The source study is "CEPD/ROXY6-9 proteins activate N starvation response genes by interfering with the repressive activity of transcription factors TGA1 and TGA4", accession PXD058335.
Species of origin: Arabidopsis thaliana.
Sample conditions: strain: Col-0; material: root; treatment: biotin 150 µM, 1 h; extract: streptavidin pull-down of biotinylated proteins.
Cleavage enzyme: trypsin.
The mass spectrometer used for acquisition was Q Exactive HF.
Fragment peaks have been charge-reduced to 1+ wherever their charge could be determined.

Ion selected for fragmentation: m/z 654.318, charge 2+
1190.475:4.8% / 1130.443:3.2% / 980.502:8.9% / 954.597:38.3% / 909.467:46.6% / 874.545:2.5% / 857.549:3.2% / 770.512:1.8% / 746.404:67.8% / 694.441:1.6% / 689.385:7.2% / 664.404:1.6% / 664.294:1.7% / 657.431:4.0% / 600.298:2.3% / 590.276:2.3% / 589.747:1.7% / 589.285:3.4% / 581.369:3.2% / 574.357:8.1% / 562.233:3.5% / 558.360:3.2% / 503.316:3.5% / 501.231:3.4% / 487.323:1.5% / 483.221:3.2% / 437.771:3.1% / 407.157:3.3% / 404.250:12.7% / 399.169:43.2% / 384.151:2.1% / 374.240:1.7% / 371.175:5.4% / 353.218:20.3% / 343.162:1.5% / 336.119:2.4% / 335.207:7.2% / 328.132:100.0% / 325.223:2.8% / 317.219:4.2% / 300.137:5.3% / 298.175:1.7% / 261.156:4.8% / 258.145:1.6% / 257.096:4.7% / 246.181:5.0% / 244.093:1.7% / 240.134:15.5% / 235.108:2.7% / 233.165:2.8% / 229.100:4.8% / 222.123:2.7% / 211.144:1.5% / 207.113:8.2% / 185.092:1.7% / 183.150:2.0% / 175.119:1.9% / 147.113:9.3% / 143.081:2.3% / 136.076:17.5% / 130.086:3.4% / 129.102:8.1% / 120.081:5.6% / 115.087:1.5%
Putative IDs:
- C[+39.9949]LAAYGDAVSAVK (75%)
Neutral mass: 1306.621 Da
Fragment ions: 115.087 = internal AA-CO, 129.102 = y1-H2O, 130.086 = y1-NH3, 136.076 = Imm-Y, 143.081 = internal AA, 147.113 = y1, 207.113 = internal AY-CO, 229.100 = a2, 235.108 = internal AY, 240.134 = internal AVS-H2O, 244.093 = internal GDA, 246.181 = y2, 257.096 = b2, 258.145 = internal AVS, 300.137 = a3, 317.219 = y3, 328.132 = b3, 336.119 = internal YGD, 343.162 = internal GDAV, 371.175 = a4, 399.169 = b4, 404.250 = y4, 407.157 = internal AYGD, 503.316 = y5, 562.233 = b5, 574.357 = y6, 689.385 = y7, 746.404 = y8, 909.467 = y9, 980.502 = y10